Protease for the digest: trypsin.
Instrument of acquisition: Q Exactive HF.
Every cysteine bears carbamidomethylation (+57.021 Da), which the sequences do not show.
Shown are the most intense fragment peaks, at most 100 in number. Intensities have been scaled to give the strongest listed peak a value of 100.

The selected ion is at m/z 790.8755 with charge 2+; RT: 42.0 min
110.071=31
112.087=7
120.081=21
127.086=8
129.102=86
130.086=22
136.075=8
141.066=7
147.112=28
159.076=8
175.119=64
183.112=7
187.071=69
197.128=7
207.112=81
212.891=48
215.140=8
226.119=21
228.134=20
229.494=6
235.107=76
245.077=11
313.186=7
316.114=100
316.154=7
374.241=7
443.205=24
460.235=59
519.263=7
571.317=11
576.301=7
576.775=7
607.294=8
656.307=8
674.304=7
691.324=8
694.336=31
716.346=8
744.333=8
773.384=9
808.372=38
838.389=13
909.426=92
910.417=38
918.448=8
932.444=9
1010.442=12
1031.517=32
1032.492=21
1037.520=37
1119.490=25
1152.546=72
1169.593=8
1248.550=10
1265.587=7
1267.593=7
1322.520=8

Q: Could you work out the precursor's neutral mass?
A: Taking the proton mass 1.00728 off the m/z and then multiplying by 2 gives 1579.736 Da.

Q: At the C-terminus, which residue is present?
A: Arginine, R.

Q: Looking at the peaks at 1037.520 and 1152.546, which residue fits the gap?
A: Taking the difference yields 115.026, in agreement with aspartate (D), residue mass 115.027.

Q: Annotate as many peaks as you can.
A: 175.119 y1 +R, 460.235 y4 +PGM, 607.294 y5 +F, 694.336 y6 +S, 808.372 y7 +N, 909.426 y8 +T, 1037.520 y9 +K, 519.263 y9++, 1152.546 y10 +D, 576.775 y10++, 187.071 b2 +AD, 316.114 b3 +E, 443.205 y4-NH3, 159.076 a2, 207.112 int. SF-CO, 235.107 int. SF, 245.077 int. DE, 112.087 imm. R-NH3, 120.081 imm. F

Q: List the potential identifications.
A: ADEIDKTNSFPGMR (confident, 99%)